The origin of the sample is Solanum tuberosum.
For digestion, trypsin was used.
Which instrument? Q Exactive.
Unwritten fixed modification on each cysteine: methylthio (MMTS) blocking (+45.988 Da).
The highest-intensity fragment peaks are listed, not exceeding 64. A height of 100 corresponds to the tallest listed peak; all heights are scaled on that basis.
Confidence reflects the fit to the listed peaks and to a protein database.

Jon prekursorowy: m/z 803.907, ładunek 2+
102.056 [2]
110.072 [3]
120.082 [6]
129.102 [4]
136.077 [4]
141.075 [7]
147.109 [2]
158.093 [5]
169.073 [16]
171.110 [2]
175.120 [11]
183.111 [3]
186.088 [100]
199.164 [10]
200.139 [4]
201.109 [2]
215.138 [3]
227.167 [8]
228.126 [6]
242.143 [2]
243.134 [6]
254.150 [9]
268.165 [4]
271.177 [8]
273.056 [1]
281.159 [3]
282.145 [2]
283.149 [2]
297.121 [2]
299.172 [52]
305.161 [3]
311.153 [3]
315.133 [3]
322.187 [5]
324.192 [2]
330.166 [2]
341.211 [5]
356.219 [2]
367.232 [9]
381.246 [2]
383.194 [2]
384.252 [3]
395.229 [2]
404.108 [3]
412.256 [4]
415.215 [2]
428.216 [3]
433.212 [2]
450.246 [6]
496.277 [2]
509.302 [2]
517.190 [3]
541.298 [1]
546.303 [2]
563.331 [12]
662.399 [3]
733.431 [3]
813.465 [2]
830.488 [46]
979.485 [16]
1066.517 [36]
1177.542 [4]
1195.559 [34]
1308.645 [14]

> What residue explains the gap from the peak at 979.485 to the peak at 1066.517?
The observed gap, 87.032, agrees with the residue mass of serine (S), 87.032.

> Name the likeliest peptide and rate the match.
ANLLESCPAVLQFR
Reliability: 99%

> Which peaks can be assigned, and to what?
  102.056 immonium E
  120.082 immonium F
  158.093 a2
  175.120 y1
  186.088 b2
  215.138 internal-LE-CO
  243.134 internal-LE
  268.165 internal-PAV
  271.177 a3
  281.159 b3-H2O
  282.145 b3-NH3
  299.172 b3
  305.161 y2-NH3
  322.187 y2
  330.166 internal-LES
  356.219 internal-LLE
  395.229 b4-NH3
  412.256 b4
  450.246 y3
  541.298 b5
  546.303 y4-NH3
  563.331 y4
  662.399 y5
  733.431 y6
  813.465 y7-NH3
  830.488 y7
  979.485 y8
  1066.517 y9
  1177.542 y10-H2O
  1195.559 y10
  1308.645 y11

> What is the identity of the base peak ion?
Peak m/z 186.088 -> b2: the first 2 residues (AN), charge 1+.

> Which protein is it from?
Osmotin-like protein (KY290_008350, A0ABQ7WA43), residues 161 to 174.

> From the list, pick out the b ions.
b2, b3, b4 and b5.